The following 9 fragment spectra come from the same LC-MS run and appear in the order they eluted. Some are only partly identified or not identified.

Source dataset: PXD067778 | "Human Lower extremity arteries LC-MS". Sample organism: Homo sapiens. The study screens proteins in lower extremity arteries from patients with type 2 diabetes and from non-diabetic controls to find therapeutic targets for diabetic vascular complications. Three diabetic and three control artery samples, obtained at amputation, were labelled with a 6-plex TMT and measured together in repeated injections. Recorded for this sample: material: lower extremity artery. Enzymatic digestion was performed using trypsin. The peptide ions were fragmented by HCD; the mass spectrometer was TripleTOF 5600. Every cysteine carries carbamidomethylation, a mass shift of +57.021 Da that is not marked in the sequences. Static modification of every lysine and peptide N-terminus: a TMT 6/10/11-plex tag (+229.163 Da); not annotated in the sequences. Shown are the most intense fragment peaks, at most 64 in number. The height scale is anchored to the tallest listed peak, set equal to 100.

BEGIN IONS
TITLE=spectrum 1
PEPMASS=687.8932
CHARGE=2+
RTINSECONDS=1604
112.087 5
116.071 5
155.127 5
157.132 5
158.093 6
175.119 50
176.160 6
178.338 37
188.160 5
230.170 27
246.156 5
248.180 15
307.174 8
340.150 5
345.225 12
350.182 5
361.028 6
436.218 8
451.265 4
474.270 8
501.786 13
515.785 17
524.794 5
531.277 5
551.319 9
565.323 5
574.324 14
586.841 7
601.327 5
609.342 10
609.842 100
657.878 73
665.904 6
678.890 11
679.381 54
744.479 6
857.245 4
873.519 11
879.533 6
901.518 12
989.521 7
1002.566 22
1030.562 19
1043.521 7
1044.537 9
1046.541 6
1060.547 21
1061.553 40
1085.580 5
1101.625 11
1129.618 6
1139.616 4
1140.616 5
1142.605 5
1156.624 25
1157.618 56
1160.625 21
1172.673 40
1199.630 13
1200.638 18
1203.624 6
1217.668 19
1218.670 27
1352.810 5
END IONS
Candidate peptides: {"KYEEVAR plus a sodium ion in place of a proton (+21.982 Da), site not determined": "90%"}
Peak labels: 112.087: R-17 immonium | 158.093: y1-17 | 175.119: y1 | 230.170: cleaved tag | 246.156: y2 | 345.225: y3 | 474.270: y4 | 515.785: b4^2 | 565.323: b5^2 | 678.890: parent-18^2 | 679.381: parent-17^2 | 873.519: a3 | 901.518: b3 | 1002.566: a4 | 1030.562: b4 | 1129.618: b5

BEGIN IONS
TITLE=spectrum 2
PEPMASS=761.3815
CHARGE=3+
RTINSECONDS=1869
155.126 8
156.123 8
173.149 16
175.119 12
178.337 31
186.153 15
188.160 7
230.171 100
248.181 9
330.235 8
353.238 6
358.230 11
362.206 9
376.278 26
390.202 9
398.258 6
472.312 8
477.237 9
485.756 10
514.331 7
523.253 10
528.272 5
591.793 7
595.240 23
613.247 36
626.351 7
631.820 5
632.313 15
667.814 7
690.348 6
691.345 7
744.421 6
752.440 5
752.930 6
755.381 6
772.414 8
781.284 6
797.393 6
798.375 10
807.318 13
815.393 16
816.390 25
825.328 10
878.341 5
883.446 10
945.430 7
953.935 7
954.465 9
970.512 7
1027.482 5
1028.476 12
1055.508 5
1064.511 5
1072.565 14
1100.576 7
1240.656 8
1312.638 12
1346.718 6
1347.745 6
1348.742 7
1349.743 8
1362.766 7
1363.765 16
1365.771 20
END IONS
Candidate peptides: {"QREEQAEPDGTEVADK, carrying a sodium ion in place of a proton (+21.982 Da) at an undetermined site": "40%", "anything else": "60%"}
Peak labels: 230.171: cleaved tag | 330.235: a1 | 358.230: b1 | 376.278: y1 | 485.756: y7^2 | 514.331: b2 | 591.793: y9^2 | 626.351: b3-17 | 744.421: a4 | 755.381: parent-18^3 | 772.414: b4 | 883.446: b5-17 | 945.430: b15-17^2 | 953.935: b15^2 | 970.512: y7 | 1312.638: b9

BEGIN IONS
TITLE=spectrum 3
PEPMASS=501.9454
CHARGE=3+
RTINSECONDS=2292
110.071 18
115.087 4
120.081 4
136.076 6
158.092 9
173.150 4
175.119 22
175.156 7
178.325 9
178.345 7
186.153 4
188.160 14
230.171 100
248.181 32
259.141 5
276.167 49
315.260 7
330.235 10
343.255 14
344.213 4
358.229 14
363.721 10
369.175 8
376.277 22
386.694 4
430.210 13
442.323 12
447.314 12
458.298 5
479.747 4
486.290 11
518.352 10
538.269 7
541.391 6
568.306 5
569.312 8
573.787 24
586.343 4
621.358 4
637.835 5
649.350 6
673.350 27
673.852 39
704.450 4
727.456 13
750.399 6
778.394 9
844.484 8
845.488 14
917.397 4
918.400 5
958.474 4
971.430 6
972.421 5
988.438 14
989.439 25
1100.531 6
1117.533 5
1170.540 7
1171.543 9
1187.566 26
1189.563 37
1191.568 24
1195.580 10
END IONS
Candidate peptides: {"QQYESVAAK with a sodium ion in place of a proton (+21.982 Da); the site is not settled": "40%", "anything else": "60%"}
Peak labels: 136.076: Y immonium | 230.171: cleaved tag | 330.235: a1 | 344.213: y5-17^2 | 358.229: b1 | 376.277: y1 | 447.314: y2 | 458.298: a2 | 486.290: b2 | 518.352: y3 | 621.358: a3 | 649.350: b3 | 704.450: y5

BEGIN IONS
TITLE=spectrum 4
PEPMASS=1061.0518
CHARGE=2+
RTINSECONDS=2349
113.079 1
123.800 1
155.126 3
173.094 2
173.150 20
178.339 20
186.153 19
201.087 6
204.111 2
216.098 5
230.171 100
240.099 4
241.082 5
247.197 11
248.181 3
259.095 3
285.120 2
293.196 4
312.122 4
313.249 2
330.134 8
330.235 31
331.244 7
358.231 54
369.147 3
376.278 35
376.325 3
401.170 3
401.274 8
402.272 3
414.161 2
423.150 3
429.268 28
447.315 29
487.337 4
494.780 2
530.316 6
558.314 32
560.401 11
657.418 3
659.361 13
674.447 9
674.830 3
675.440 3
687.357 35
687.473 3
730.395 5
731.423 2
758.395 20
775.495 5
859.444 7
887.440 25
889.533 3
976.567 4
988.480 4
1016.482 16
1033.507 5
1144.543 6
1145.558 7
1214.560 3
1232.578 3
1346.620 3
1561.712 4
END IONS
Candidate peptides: {"QAEEAEEQSNTNLAK at M+1": "99%"}
Elemental formula: C82[13C]8H148N22[15N]2O34 | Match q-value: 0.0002 | Order taken from the database: none
Peak labels: 173.094: internal-AE-28 | 201.087: internal-AE | 216.098: internal-QS | 230.171: cleaved tag | 241.082: internal-EE-18 | 259.095: internal-EE | 312.122: internal-AEE-18 | 330.134: internal-AEE | 330.235: a1 | 358.231: b1 | 376.278: y1 | 401.170: internal-AEEA | 401.274: a2 | 429.268: b2 | 447.315: y2 | 530.316: a3 | 558.314: b3 | 560.401: y3 | 657.418: y4-17 | 659.361: a4 | 674.447: y4 | 687.357: b4 | 730.395: a5 | 758.395: b5 | 775.495: y5 | 859.444: a6 | 887.440: b6 | 889.533: y6 | 976.567: y7 | 988.480: a7 | 1016.482: b7 | 1144.543: b8 | 1214.560: b9-17

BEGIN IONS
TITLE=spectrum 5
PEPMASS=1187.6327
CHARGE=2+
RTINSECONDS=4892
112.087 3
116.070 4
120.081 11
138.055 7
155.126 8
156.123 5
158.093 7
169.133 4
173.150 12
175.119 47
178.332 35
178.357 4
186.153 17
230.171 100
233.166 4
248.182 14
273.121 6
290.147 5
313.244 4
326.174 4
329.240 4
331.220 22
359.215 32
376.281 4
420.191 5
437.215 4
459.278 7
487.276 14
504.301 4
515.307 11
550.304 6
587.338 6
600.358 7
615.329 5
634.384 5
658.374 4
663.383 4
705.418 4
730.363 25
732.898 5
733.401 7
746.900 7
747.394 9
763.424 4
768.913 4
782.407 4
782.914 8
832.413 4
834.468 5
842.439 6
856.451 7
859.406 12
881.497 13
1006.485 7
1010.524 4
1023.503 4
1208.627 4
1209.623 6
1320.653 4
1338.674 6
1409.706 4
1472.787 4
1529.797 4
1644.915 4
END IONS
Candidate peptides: {"EQQDEFKEAFLLFDR at M+1": "99%"}
Elemental formula: C103[13C]8H167N23[15N]2O32 | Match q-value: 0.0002 | Order taken from the database: none
Peak labels: 112.087: R-17 immonium | 120.081: F immonium | 158.093: y1-17 | 175.119: y1 | 230.171: cleaved tag | 273.121: y2-17 | 290.147: y2 | 331.220: a1 | 359.215: b1 | 420.191: y3-17 | 437.215: y3 | 459.278: a2 | 487.276: b2 | 550.304: y4 | 587.338: a3 | 615.329: b3 | 634.384: internal-EFK | 663.383: y5 | 705.418: internal-FKEA | 730.363: b4 | 746.900: b8^2 | 763.424: internal-EFKE | 782.407: b9^2 | 782.914: b9^2 isotope | 859.406: b5 | 881.497: y7 | 1006.485: b6 | 1010.524: y8

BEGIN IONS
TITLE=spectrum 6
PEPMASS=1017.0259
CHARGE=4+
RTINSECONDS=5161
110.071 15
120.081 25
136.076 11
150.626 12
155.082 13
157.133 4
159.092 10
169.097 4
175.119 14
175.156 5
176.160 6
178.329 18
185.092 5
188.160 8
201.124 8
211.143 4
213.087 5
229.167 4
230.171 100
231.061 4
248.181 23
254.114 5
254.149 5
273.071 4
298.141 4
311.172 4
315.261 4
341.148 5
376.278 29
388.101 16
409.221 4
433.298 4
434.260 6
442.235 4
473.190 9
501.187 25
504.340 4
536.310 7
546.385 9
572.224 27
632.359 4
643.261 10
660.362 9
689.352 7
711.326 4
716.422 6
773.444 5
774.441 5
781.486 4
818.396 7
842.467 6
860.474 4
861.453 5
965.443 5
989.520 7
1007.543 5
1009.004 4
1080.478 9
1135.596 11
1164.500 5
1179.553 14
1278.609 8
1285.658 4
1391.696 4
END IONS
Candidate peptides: {"GFPEISFQPSSAVVVTWESVAPYQGPSRDPDQK at M+1": "80%", "GFPEISFQPSSAVVVTWESVAPYQ(deam)GPSRDPDQK": "10%"}
Either deamidation, or the instrument picked a heavier isotope.
Peak labels, assuming the first: 120.081: F immonium | 136.076: Y immonium | 159.092: W immonium | 230.171: cleaved tag | 341.148: internal-PDQ | 376.278: y1 | 434.260: b2 | 442.235: internal-PSSAV | 504.340: y2 | 632.359: a4 | 660.362: b4 | 716.422: y4 | 773.444: b5 | 774.441: b5 isotope | 842.467: b6-18 | 860.474: b6 | 989.520: b7-18 | 1007.543: b7 | 1135.596: b8 | 1285.658: y21-17^2

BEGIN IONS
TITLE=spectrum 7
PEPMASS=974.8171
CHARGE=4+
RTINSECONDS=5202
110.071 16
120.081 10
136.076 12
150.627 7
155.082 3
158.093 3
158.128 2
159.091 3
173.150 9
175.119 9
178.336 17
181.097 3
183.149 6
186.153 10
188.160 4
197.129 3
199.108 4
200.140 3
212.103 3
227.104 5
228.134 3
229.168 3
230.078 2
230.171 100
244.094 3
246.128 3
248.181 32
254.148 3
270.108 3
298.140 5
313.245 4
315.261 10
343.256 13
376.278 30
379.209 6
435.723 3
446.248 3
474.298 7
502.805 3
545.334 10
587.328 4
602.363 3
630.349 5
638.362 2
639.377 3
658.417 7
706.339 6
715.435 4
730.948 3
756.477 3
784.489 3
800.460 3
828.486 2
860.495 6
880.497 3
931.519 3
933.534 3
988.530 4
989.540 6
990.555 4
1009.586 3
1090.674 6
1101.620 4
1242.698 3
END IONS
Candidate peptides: {"LMALSNEIKN(deam)PTIPLKSELAYEIFDK at M+1": "60%", "LMALSNEIKNPTIPLKSELAYEIFDK at M+2": "30%"}
Either deamidation, or the instrument picked a heavier isotope.
Peak labels, assuming the first: 120.081: F immonium | 136.076: Y immonium | 230.171: cleaved tag | 315.261: a1 | 343.256: b1 | 376.278: y1 | 474.298: b2 | 545.334: b3 | 638.362: y3 | 658.417: b4 | 880.497: y5 | 988.530: b7 | 989.540: b7 isotope | 1101.620: b8

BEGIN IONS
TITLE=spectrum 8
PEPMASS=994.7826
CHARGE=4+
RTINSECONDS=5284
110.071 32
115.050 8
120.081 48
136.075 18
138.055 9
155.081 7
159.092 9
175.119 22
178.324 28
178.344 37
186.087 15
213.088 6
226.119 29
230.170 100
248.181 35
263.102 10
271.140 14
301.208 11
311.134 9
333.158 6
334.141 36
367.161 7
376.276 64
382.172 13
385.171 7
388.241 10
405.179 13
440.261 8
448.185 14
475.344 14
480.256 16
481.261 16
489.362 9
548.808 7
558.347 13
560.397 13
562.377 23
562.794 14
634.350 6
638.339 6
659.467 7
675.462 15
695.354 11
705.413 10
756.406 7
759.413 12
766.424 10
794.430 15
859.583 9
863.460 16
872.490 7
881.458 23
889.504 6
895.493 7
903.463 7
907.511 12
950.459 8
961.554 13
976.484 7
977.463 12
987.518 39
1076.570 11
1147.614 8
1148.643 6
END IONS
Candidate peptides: {"ATGVFTTLQPGSSIPPYNTEVTETTIVITWTPAPR at M+1": "60%", "anything else": "40%"}
Peak labels: 120.081: F immonium | 136.075: Y immonium | 159.092: W immonium | 175.119: y1 | 230.170: cleaved tag | 301.208: b1 | 440.261: y4 | 558.347: b4 | 705.413: b5 | 889.504: b7-18 | 907.511: b7 | 1148.643: b9

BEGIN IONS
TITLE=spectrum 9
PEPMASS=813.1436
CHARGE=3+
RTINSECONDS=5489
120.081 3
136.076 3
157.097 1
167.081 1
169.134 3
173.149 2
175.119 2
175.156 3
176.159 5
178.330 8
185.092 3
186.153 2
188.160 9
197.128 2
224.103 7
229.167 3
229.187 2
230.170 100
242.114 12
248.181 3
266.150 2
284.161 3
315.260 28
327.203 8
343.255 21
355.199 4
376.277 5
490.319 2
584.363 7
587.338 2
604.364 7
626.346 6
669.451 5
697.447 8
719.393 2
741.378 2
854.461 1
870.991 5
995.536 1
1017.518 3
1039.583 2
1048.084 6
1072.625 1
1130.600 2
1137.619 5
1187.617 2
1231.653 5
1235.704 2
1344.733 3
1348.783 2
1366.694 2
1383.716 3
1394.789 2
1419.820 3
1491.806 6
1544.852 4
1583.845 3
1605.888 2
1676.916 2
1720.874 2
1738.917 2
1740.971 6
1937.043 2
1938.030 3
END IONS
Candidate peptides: {"LPSGLPVSLLTLYLDNNK + a sodium ion in place of a proton (+21.982 Da) (site open)": "90%"}
Peak labels: 136.076: Y immonium | 224.103: internal-PSG-18 | 230.170: cleaved tag | 242.114: internal-PSG | 266.150: internal-PVS-18 | 284.161: internal-PVS | 315.260: a1 | 343.255: b1 | 355.199: internal-PSGL | 376.277: y1 | 490.319: y2 | 584.363: b4 | 587.338: y3-17 | 604.364: y3 | 669.451: a5 | 697.447: b5 | 741.378: y4 | 854.461: y5 | 870.991: y13^2 | 1017.518: y6 | 1039.583: y17-17^2 | 1048.084: y17^2 | 1130.600: y7 | 1231.653: y8 | 1344.733: y9 | 1544.852: y11 | 1740.971: y13